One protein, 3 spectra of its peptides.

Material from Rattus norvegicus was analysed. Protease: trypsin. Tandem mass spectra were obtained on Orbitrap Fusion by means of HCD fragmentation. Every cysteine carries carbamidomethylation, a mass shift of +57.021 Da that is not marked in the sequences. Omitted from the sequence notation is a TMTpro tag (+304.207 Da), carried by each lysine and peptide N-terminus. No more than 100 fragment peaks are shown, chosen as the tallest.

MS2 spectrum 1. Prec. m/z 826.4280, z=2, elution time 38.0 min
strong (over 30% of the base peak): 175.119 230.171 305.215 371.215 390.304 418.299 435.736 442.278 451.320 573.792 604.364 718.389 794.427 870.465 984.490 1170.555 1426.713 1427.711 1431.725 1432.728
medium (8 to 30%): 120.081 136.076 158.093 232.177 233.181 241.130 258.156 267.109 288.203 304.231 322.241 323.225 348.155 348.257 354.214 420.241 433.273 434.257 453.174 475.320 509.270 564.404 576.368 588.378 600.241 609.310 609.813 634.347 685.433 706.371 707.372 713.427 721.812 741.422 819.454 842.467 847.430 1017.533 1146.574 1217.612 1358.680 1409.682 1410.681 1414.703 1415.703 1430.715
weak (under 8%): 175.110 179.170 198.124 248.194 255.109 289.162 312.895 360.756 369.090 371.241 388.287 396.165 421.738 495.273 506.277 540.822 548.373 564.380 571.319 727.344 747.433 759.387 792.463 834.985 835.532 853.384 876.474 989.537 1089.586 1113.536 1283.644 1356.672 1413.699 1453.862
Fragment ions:
y1	175.119
y4	506.277
b1	418.299
b2	475.320
b3	604.364
b4	741.422
b5	870.465
b5++	435.736
b6	1017.533
b6++	509.270
b7	1146.574
b7++	573.792
b8	1217.612
b8++	609.310
y1-NH3	158.093
y2-CH4SO	258.156
y3-CH4SO	371.241
y4-CH4SO	442.278
y5-CH4SO	571.319
y6-CH4SO	718.389
y7-CH4SO	847.430
y8-CH4SO	984.490
y9-CH4SO	1113.536
y10-CH4SO	1170.555
a1	390.304
a3	576.368
a4	713.427
a5	842.467
a6	989.537
parent-CH4SO++	794.427
int FEA	348.155
int GEHE	453.174
imm F	120.081
whole tag	305.215
b8++ isotope	609.813
Interpretation: LGEHEFEALM(+15.99)R
Confidence: 99%

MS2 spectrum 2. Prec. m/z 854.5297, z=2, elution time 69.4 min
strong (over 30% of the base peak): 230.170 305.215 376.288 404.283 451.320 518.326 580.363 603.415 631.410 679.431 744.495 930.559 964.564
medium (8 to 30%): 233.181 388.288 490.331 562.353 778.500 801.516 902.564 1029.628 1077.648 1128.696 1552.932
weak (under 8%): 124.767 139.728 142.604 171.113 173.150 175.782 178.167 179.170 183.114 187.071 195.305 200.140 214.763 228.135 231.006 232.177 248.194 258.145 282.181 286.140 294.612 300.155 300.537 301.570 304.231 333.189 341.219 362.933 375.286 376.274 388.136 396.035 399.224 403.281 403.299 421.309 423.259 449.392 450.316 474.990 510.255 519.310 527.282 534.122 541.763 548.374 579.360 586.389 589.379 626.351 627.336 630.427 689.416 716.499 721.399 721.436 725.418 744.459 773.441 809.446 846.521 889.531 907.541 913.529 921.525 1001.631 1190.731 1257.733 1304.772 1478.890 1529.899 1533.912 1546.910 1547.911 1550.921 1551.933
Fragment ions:
y1	451.320
y2	580.363
y3	679.431
y4	778.500
y5	907.541
y6	964.564
y7	1077.648
y8	1190.731
y9	1304.772
b1	404.283
b2	518.326
b3	631.410
b4	744.495
b5	801.516
b6	930.559
b7	1029.628
b8	1128.696
b9	1257.733
y2-H2O	562.353
y5-H2O	889.531
b6-NH3	913.529
a1	376.288
a2	490.331
a3	603.415
a4	716.499
a6	902.564
a7	1001.631
int LG	171.113
int GE	187.071
int NI-CO	200.140
int NI	228.135
int GEV	286.140
int LGE	300.155
int NIL	341.219
int LGEV	399.224
whole tag	305.215
Interpretation: VNILGEVVEK
Confidence: 99%

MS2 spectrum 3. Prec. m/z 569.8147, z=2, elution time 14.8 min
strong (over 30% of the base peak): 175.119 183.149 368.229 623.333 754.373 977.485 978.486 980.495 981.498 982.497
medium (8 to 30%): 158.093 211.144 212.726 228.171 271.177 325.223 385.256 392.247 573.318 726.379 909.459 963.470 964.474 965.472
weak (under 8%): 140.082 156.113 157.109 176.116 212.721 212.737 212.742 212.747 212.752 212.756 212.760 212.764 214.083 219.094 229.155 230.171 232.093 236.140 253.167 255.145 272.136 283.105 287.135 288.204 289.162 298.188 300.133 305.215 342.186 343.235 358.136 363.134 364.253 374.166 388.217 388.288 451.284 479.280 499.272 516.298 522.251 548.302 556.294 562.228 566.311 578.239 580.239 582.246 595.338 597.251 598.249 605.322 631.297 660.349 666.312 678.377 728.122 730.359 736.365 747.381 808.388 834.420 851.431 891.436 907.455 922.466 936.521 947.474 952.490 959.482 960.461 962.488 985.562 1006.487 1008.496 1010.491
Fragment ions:
y1	175.119
y2	288.204
y3	385.256
y4	516.298
y5	573.318
y6	660.349
y7	747.381
b1	392.247
b2	479.280
b3	566.311
b4	623.333
b5	754.373
b6	851.431
y1-H2O	157.109
y1-NH3	158.093
y2-NH3	271.177
y3-NH3	368.229
y4-NH3	499.272
y5-NH3	556.294
y7-NH3	730.359
b3-H2O	548.302
b4-H2O	605.322
b5-H2O	736.365
a1	364.253
a2	451.284
a4	595.338
a5	726.379
int SSG-H2O	214.083
int SSG	232.093
int MPI	342.186
int SSGM	363.134
whole tag	305.215
Interpretation: SSSGMPIR
Confidence: 99%

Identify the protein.
Beta-adducin (Add2, Q05764).

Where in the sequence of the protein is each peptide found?
VNILGEVVEK (188-197), LGEHEFEALMR (360-370), SSSGMPIR (471-478).

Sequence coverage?
Of the 725 residues in the protein, the peptides cover 29, or 4%.